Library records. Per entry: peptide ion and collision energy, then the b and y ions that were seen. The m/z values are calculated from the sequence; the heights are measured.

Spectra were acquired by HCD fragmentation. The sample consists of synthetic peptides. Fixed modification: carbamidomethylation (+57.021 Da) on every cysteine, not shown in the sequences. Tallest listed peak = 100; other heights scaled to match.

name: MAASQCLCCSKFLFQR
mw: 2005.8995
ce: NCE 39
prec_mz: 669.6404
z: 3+
m_z: [175.119,203.085,274.122,303.178,450.246,543.282,563.330,623.297,710.398,759.854,838.493,925.525,1085.556,1245.587,1358.671,1518.701]
I: [100,69,47,25,40,5,28,14,54,9,16,32,32,45,17,11]
annotation: ["y1","b2","b3","y2","y3","y8^2","y4","y9^2","y5","y11^2","y6","y7","y8","y9","y10","y11"]

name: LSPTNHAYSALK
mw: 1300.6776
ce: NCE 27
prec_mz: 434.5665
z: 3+
m_z: [147.113,201.123,260.197,331.234,395.216,418.266,452.238,502.762,551.288,581.329,594.804,652.366,789.425,903.468,1004.516]
I: [11,23,4,1,3,5,8,14,100,8,29,8,5,5,3]
annotation: ["y1","b2","y2","y3","y7^2","y4","y8^2","y9^2","y10^2","y5","y11^2","y6","y7","y8","y9"]

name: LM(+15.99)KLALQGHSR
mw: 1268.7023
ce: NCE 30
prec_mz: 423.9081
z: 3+
m_z: [175.119,195.114,200.109,228.619,261.127,262.151,292.649,349.191,384.709,389.222,399.210,441.251,456.231,505.299,573.343,578.816,584.290,686.427,697.374,768.411,881.495]
I: [24,2,15,8,10,19,3,10,16,10,21,21,100,48,16,21,55,2,31,56,32]
annotation: ["y1","b3^2","y3^2","y4^2","b2","y2","y5^2","y6^2","y7^2","b3","y3","y8^2","y4","y9^2","b5","y10^2","y5","b6","y6","y7","y8"]

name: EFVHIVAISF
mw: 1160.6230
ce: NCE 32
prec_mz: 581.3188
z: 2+
m_z: [166.086,253.118,277.118,513.246,626.330,725.398,796.435,909.519]
I: [100,83,4,41,38,28,74,16]
annotation: ["y1","y2","b2","b4","b5","b6","b7","b8"]

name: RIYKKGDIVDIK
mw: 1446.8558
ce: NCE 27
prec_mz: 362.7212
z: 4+
m_z: [147.113,237.650,260.197,270.192,287.836,345.227,373.737,375.224,431.251,433.256,474.292,487.793,537.327,561.351,587.376,594.840,689.446,746.467,861.494]
I: [46,2,54,9,22,7,5,45,69,6,41,100,6,10,2,6,6,1,5]
annotation: ["y1","y4^2","y2","b2","b7^3","b5^2","b6^2","y3","b7^2","b3","y4","b8^2","b9^2","b4","y5","b10^2","b5","b6","b7"]